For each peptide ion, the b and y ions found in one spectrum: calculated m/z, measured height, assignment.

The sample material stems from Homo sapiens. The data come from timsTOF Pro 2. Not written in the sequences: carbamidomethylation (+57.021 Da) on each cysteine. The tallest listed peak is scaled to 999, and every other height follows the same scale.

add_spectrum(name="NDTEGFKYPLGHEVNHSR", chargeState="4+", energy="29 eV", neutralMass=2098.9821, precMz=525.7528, mass=[331.125, 371.186, 399.210, 439.715, 468.226, 513.253, 524.768, 573.294, 612.321, 654.826, 718.873, 741.364, 820.918, 851.397, 878.423, 885.440, 935.444, 1048.528, 1145.581], ab=[591, 510, 336, 519, 857, 324, 426, 999, 379, 712, 206, 927, 487, 501, 376, 562, 252, 255, 151], annotation=["b3", "y6^2", "y3", "y7^2", "y8^2", "y4", "y9^2", "y10^2", "y5", "y11^2", "y12^2", "y6", "y14^2", "b15^2", "y7", "y15^2", "y8", "y9", "y10"])

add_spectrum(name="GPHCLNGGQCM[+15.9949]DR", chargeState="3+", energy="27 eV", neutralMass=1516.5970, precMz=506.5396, mass=[290.146, 397.174, 437.181, 452.171, 565.255, 597.212, 725.271, 736.320, 782.292, 793.341, 839.313], ab=[472, 552, 344, 410, 245, 999, 512, 213, 256, 219, 319], annotation=["y2", "b8^2", "y3", "b4", "b5", "y4", "y5", "b7", "y6", "b8", "y7"])

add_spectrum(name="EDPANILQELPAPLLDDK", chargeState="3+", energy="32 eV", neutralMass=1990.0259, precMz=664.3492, mass=[350.697, 527.210, 700.388, 753.378, 771.425, 868.477, 931.499, 1010.479], ab=[878, 786, 524, 715, 744, 553, 694, 999], annotation=["y6^2", "b5", "y6", "b7", "y7", "y8", "y17^2", "b9"])

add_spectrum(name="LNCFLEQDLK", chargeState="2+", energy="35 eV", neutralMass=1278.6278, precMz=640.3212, mass=[228.134, 260.197, 375.224, 388.165, 503.282, 535.233, 632.325, 648.317, 745.409, 777.360, 892.477, 1020.445, 1052.508, 1166.551], ab=[671, 355, 549, 509, 900, 261, 999, 442, 908, 340, 592, 257, 328, 217], annotation=["b2", "y2", "y3", "b3", "y4", "b4", "y5", "b5", "y6", "b6", "y7", "b8", "y8", "y9"])